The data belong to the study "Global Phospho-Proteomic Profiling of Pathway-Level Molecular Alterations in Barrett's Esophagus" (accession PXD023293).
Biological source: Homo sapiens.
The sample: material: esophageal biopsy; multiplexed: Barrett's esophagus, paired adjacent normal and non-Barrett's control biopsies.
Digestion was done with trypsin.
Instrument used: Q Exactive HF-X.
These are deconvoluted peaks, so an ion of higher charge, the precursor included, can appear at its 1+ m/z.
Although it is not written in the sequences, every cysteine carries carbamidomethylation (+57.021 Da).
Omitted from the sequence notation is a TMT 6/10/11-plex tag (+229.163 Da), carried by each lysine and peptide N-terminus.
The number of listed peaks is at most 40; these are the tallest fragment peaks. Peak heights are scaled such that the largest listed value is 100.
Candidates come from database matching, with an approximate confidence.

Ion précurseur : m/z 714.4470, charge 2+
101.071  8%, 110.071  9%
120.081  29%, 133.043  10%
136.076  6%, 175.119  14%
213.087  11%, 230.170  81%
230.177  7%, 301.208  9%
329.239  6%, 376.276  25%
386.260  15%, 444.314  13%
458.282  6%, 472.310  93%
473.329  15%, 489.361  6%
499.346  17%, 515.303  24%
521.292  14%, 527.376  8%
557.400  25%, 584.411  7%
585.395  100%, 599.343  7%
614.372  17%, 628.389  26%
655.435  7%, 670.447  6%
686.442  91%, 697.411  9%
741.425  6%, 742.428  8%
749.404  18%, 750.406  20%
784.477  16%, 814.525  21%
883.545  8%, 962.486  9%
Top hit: GVEVPEVIK
How sure: 0.90
Runners-up: none
Mods: only the fixed ones | Mass error: -0.5 ppm | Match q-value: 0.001 | Observed mass: 1426.879 Da | Stretches of unproven order: G1-V2, P5-V7
Interpreted peaks:
101.071  8% [unknown], 110.071  9% [unknown]
120.081  29% [unknown], 133.043  10% [unknown]
136.076  6% [unknown], 175.119  14% [unknown]
213.087  11% [unknown], 230.170  81% [tag ion]
230.177  7% [unknown], 301.208  9% [unknown]
329.239  6% [unknown], 376.276  25% [y1]
386.260  15% [b2], 444.314  13% [unknown]
458.282  6% [unknown], 472.310  93% [unknown]
473.329  15% [unknown], 489.361  6% [y2]
499.346  17% [unknown], 515.303  24% [b3]
521.292  14% [unknown], 527.376  8% [unknown]
557.400  25% [unknown], 584.411  7% [unknown]
585.395  100% [unknown], 599.343  7% [unknown]
614.372  17% [b4], 628.389  26% [unknown]
655.435  7% [unknown], 670.447  6% [unknown]
686.442  91% [unknown], 697.411  9% [unknown]
741.425  6% [unknown], 742.428  8% [unknown]
749.404  18% [unknown], 750.406  20% [unknown]
784.477  16% [unknown], 814.525  21% [y5]
883.545  8% [unknown], 962.486  9% [unknown]